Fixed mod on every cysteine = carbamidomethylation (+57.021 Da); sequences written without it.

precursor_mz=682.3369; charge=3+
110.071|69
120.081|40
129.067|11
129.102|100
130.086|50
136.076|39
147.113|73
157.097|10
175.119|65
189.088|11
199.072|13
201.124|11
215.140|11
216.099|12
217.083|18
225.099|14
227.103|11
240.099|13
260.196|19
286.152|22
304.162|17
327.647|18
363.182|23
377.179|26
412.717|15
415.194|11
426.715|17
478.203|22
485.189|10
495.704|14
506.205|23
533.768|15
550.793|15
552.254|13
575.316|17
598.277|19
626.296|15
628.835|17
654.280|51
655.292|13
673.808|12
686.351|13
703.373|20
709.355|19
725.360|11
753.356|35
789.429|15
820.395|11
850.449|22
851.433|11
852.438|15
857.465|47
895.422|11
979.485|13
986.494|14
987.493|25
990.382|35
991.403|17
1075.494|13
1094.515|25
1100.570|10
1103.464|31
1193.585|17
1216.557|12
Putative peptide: TDDKGHVVVDEFQNTNVK [99%]
Mods: none
Error: +1.3 ppm
Backbone bonds with an ion: 11 of 17
Species: Oryctolagus cuniculus
Order not shown by the fragments: T1-D2, K4-H6, N14-V17
Ion assignments:
- 110.071: imm(H)
- 120.081: imm(F)
- 129.102: y1-H2O
- 130.086: y1-NH3
- 147.113: y1
- 189.088: a2
- 199.072: b2-H2O
- 216.099: int. NT
- 217.083: b2
- 327.647: b6^2
- 377.179: b7^2
- 426.715: b8^2
- 533.768: b10^2
- 575.316: y5
- 598.277: b11^2
- 626.296: a6
- 654.280: b6
- 686.351: y6-NH3
- 703.373: y6
- 725.360: a7
- 753.356: b7
- 850.449: y7
- 852.438: b8
- 857.465: y15^2
- 979.485: y8
- 1094.515: y9
- 1193.585: y10

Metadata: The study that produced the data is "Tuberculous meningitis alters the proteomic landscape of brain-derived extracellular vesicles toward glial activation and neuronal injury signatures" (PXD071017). The origin of the sample is Oryctolagus cuniculus. Sample conditions: material: brain-derived extracellular vesicles. For digestion, trypsin was used. Analysis was carried out on Orbitrap Exploris 240.